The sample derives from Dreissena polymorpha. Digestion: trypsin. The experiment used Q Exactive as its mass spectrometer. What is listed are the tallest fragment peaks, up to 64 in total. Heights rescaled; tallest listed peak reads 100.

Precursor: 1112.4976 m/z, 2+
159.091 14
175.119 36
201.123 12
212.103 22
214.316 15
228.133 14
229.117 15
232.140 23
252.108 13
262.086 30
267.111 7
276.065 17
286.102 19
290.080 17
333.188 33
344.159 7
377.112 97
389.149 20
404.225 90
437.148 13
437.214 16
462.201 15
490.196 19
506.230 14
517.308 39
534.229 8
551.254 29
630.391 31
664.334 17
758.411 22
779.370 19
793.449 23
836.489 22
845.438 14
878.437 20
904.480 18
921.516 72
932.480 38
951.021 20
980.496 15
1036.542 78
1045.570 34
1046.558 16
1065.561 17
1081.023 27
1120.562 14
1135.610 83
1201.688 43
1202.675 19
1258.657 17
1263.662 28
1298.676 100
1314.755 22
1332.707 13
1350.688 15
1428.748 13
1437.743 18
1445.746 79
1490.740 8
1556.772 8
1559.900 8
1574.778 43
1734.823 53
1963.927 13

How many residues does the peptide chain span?
18 residues.

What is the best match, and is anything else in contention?
TC(cam)DLC(cam)EFYVDQYLIATGR
Match probability: 90%

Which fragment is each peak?
1298.676 y11; 377.112 b3; 404.225 y4; 1135.610 y10; 1445.746 y12; 1036.542 y9; 921.516 y8; 1734.823 y14; 1574.778 y13; 517.308 y5; 175.119 y1; 333.188 y3; 630.391 y6; 262.086 b2; 232.140 y2; 793.449 y7; 389.149 internal C(cam)DL; 490.196 b4; 904.480 y8-NH3; 290.080 internal C(cam)E; 276.065 internal C(cam)D; 229.117 internal DL; 462.201 a4; 437.148 internal C(cam)EF; 201.123 internal DL-CO; 1556.772 y13-H2O

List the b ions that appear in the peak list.
b2, b3 and b4.